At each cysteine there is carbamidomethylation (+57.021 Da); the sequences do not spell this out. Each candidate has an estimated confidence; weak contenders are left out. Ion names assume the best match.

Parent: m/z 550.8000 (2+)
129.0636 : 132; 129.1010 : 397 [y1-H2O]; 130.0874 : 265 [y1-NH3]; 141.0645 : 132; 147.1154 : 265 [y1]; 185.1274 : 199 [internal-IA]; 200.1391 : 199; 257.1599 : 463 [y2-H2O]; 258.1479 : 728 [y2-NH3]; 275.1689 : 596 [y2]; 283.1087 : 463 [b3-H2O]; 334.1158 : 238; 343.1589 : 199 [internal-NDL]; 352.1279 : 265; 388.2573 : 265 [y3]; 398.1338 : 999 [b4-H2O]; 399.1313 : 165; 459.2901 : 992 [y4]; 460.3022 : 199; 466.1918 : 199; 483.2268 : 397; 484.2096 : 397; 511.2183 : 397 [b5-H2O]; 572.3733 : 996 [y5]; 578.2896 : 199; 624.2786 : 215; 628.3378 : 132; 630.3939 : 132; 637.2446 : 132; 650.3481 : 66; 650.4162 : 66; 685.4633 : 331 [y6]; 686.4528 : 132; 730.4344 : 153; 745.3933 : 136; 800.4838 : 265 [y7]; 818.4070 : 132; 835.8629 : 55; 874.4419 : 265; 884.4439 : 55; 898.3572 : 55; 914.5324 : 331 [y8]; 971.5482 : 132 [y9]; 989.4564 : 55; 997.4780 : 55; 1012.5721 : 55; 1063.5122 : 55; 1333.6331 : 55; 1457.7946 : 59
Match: EGNDLIAIQK
Match probability: 99%
Monoisotopic mass: 1099.5873 Da
Error: -1.7 ppm
Matched intensity: 64%
Source protein: DnaJ homolog subfamily B member 13-like (LOC101512982, A0A1S2XFI8)
Neutral mass: 1099.585 Da
Order taken from the database: none

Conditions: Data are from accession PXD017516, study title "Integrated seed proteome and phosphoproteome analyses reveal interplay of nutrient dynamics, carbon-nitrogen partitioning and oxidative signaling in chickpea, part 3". Sample species: Cicer arietinum. Sample details: material: seed; extract: TiO2 phosphopeptide enrichment. Digestion enzyme: trypsin. Instrument: TripleTOF 6600.